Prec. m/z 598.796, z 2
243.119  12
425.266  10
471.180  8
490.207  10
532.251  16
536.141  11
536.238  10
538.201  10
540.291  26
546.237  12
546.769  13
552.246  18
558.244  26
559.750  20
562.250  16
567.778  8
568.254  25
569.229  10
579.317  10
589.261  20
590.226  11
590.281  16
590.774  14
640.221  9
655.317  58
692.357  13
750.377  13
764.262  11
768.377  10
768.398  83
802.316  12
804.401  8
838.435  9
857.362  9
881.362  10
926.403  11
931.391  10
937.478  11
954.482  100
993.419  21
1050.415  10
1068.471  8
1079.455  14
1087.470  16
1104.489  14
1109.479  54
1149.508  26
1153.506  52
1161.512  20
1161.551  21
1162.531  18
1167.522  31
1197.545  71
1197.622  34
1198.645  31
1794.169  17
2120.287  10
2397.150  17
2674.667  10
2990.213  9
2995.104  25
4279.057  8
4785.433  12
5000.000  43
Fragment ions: 425.27: y3, 540.29: y4, 590.28: prec-NH3++, 655.32: y5, 768.40: y6, 954.48: y7
First choice: NQWLDDLHR
Confidence: 0.99
Modifications: none
Formula: C52H77N17O16
Calculated monoisotopic mass: 1195.5734 Da
Explained intensity: 23%
Backbone bonds with an ion: 5 of 8
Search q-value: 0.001
Measured neutral mass: 1195.577 Da

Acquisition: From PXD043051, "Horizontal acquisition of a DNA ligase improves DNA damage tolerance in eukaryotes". Sample from Adineta vaga. Sample conditions: material: whole animal soluble protein extract. For digestion, trypsin was used. For these measurements the instrument was timsTOF Pro.